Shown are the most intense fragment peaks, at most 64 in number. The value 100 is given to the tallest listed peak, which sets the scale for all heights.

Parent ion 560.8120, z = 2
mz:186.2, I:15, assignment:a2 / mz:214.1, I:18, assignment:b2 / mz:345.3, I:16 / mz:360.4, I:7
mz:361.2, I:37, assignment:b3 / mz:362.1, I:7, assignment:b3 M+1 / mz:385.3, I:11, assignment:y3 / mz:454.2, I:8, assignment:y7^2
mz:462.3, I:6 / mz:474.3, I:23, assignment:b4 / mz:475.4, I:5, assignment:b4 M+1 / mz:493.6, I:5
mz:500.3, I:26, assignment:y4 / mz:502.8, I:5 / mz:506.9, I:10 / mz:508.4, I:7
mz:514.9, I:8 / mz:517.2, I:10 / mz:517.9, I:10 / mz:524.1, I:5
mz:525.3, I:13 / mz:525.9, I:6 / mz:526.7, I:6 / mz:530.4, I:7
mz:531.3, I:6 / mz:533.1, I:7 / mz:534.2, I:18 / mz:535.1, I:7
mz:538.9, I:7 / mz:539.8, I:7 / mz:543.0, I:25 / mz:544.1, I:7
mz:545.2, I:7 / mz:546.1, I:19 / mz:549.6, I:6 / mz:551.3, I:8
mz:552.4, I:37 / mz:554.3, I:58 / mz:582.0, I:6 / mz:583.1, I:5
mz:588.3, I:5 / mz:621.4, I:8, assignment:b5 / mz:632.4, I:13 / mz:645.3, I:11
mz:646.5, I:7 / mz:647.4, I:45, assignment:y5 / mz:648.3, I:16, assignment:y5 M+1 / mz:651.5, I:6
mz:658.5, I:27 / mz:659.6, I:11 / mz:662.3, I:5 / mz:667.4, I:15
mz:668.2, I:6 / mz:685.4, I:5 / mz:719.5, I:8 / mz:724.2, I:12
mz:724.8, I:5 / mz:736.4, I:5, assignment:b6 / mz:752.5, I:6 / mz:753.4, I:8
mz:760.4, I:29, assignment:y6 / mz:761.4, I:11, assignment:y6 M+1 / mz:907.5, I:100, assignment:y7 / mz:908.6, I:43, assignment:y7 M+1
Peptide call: NVFIFDPLR
How sure: almost certain, 99%
Competing matches: nothing close
Modifications: none
Mass error: +1.6 ppm
Share of listed intensity explained: 45%
Backbone bonds with an ion: 5 of 8

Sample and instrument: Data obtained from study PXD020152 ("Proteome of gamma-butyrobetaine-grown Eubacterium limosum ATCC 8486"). The sample was taken from Eubacterium limosum. Conditions of this sample: strain: ATCC 8486; genome: CP019962.1; material: cells; treatment: gamma-butyrobetaine as growth substrate; dose: 50 mM; medium: defined anaerobic low salt medium. The peptides come from proteins digested with trypsin. Acquired on Orbitrap Fusion. Expect fragment mass errors of up to 0.5 m/z.